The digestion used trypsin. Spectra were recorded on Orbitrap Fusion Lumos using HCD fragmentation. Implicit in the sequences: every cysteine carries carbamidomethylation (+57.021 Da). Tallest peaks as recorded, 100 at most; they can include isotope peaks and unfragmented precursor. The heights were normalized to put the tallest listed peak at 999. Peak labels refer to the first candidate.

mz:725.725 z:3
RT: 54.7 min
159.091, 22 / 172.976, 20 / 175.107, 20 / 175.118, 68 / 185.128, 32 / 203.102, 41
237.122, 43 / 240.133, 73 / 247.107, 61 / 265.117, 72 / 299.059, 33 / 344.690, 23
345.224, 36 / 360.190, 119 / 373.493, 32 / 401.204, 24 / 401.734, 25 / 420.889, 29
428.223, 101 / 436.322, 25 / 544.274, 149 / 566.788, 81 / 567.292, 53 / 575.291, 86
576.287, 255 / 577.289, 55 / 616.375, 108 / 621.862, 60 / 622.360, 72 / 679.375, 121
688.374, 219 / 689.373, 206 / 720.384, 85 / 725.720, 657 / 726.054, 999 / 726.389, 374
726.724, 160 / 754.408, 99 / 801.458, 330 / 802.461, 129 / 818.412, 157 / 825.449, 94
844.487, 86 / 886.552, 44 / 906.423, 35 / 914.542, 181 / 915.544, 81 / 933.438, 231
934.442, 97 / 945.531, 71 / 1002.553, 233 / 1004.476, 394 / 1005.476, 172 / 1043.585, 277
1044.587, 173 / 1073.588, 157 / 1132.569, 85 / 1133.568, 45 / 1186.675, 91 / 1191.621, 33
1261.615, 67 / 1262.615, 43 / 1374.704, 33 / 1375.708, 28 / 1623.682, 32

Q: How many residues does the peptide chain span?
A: 19 residues long.

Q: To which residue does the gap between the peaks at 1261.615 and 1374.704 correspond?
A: A difference of 113.089 is observed; it matches leucine or isoleucine (L/I), residue mass 113.084.

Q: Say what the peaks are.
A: 175.118 is y1, 576.287 is y5, 818.412 is y7, 933.438 is y8, 1004.476 is y9, 1132.569 is y10, 566.788 is y10 2+, 1261.615 is y11, 1374.704 is y12, 428.223 is b4, 575.291 is b5, 688.374 is b6, 344.690 is b6 2+, 801.458 is b7, 914.542 is b8, 1043.585 is b9, 621.862 is b11 2+, 679.375 is b12 2+, 886.552 is a8, 725.720 is p 3+, 159.091 is W immonium, 567.292 is y10 2+ iso1, 577.289 is y5 iso1, 622.360 is b11 2+ iso1, 726.054 is p 3+ iso1, 726.389 is p 3+ iso2, 726.724 is p 3+ iso3, 802.461 is b7 iso1, 915.544 is b8 iso1, 934.442 is y8 iso1, 1005.476 is y9 iso1, 1044.587 is b9 iso1, 1133.568 is y10 iso1, 1262.615 is y11 iso1, 1375.708 is y12 iso1

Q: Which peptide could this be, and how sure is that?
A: RGVDFLILEKADEIGGTWR
ID confidence: almost certain, 99%
Probably co-isolated: YTLAGTEVSALLGR (2+), giving 265.117 is b2, 345.224 is y3, 616.375 is y6, 844.487 is y8, 945.531 is y9, 1002.553 is y10, 1073.588 is y11, 1186.675 is y12